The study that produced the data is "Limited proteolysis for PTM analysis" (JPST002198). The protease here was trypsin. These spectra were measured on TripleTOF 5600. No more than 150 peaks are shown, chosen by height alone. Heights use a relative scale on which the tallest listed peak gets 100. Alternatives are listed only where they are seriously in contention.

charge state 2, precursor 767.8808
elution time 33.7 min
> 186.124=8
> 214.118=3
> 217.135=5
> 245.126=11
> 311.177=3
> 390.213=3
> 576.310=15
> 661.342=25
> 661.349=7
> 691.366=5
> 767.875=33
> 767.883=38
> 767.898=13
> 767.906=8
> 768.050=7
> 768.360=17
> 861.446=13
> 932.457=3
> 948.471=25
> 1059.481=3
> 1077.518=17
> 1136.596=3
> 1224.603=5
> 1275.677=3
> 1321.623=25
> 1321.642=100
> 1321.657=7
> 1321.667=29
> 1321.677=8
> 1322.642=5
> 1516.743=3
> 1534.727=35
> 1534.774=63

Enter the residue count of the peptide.
15 residues.

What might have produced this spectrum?
1. NVPFESGIDSVGSAR 0.99

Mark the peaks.
mz,ion
186.124,a2+
214.118,b2+
311.177,b3+
390.213,y4+
576.310,y6+
767.883,precursor++
861.446,y9+
948.471,y10+
1077.518,y11+
1224.603,y12+
1321.642,y13+

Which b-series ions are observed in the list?
b2 and b3.